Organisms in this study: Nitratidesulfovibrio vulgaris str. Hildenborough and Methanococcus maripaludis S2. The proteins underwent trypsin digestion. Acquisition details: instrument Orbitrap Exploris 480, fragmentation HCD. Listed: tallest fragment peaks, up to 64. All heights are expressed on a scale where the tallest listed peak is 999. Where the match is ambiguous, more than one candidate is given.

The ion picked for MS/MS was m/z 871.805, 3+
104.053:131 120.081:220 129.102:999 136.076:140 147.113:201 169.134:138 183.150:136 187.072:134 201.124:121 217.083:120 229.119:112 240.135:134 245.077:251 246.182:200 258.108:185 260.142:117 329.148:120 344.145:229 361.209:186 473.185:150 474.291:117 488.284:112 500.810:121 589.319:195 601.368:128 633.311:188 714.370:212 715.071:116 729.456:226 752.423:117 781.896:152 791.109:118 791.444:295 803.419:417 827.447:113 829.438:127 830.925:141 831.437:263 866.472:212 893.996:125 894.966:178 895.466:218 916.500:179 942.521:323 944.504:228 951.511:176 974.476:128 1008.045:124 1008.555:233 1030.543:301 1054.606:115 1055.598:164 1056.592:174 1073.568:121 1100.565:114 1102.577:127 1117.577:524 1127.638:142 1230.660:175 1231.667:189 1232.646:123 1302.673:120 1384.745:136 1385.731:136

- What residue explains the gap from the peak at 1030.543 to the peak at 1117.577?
  The match is serine (S): gap 87.034, residue mass 87.032.

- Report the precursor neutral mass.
  Applying (m/z − 1.00728) × 3 yields 2612.393 Da.

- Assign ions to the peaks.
  104.053 → imm. M
129.102 → y1-H2O
147.113 → y1
246.182 → y2
258.108 → internal AGE
260.142 → b2
329.148 → internal AGEA
344.145 → internal DID
361.209 → y3
474.291 → y4
589.319 → y5
633.311 → b5
803.419 → y7
827.447 → y16-H2O++
829.438 → b7
916.500 → y8
942.521 → b8
1030.543 → y9
1055.598 → b9
1100.565 → y10-NH3
1117.577 → y10
1230.660 → y11
1231.667 → y11 isotope

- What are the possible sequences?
  - MKLMEPVILAGEALSNIDVDIDVK (prob. 0.99)

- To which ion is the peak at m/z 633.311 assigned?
  You are looking at b5 at m/z 633.311, which corresponds to the first 5 residues (MKLME), charge 1+.

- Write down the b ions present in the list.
  b2, b5, b7, b8 and b9.